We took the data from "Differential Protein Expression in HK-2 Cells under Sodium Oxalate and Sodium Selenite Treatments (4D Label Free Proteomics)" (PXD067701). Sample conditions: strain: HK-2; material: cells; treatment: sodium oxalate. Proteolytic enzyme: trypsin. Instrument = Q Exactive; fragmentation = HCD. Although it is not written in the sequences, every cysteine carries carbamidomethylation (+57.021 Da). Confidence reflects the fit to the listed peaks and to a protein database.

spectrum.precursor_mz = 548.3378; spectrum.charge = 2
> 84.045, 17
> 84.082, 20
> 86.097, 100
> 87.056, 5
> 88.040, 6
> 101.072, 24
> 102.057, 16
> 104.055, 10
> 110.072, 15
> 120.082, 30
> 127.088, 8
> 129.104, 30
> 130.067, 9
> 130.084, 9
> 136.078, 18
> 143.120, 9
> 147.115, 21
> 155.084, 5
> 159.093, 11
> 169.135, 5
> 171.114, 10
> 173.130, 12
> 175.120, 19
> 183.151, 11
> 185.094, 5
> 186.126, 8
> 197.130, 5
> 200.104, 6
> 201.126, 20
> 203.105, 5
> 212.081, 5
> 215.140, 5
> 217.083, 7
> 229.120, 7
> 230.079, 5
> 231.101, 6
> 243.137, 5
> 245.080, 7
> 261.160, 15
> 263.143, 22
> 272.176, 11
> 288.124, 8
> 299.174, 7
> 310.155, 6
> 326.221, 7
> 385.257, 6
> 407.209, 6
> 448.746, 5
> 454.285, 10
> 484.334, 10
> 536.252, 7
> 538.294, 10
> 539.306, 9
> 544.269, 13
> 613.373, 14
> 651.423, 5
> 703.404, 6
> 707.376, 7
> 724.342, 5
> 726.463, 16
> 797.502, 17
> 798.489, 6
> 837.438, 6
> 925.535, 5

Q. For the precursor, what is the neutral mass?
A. 1094.661 Da, obtained as 2 × (m/z − 1.00728).

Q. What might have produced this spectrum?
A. VAQALEVIPR
Posterior probability: 0.99

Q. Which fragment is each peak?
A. {"imm. E-H2O": 84.045, "imm. L/I": 86.097, "imm. Q": 101.072, "imm. E": 102.057, "a2": 143.120, "b2": 171.114, "y1": 175.120, "y2": 272.176, "b3": 299.174, "y3": 385.257, "y4": 484.334, "y5": 613.373, "y6": 726.463, "y7": 797.502, "y8": 925.535}

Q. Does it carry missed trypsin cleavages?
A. None.

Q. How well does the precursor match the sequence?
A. Calculation gives m/z 548.3297, hence an error of +14.8 ppm.